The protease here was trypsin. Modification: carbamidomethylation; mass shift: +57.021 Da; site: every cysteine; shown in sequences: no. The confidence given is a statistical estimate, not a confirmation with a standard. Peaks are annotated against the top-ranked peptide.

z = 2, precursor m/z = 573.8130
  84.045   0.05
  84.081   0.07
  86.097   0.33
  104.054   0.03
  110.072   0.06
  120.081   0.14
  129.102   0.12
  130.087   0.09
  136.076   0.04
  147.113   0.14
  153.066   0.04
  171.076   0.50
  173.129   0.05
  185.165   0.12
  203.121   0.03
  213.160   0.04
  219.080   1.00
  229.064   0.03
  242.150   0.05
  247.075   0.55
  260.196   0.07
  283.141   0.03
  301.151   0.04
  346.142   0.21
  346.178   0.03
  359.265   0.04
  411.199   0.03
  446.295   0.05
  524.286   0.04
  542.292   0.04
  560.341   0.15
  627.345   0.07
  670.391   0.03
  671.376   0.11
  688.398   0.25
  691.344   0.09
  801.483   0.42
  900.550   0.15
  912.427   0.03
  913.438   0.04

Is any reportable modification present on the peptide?
Negative.

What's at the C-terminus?
K, lysine.

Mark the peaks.
84.045 Q-NH3 immonium, 84.081 K-NH3 immonium, 86.097 L/I immonium, 104.054 M immonium, 129.102 y1-H2O, 130.087 y1-NH3, 147.113 y1, 185.165 int. VL-CO, 213.160 int. VL, 219.080 a2, 229.064 b2-H2O, 242.150 int. LQ, 247.075 b2, 260.196 y2, 283.141 int. NSV-H2O, 301.151 int. NSV, 346.142 b3, 359.265 y3, 446.295 y4, 560.341 y5, 670.391 y6-H2O, 671.376 y6-NH3, 688.398 y6, 801.483 y7, 900.550 y8

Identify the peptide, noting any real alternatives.
DMVLQNSVIK
Conf.: near certain, 99%

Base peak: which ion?
m/z 219.080 is due to a2, that is, the first 2 residues (DM), charge 1+, minus CO.

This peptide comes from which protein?
Lipoprotein (DD776_04525, A0A2A6Z654, Helicobacter pylori), residues 148 to 157; it is shared, with other genes numbering 24.

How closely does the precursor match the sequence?
Theoretical m/z = 573.8130, thus error = 0.0 ppm.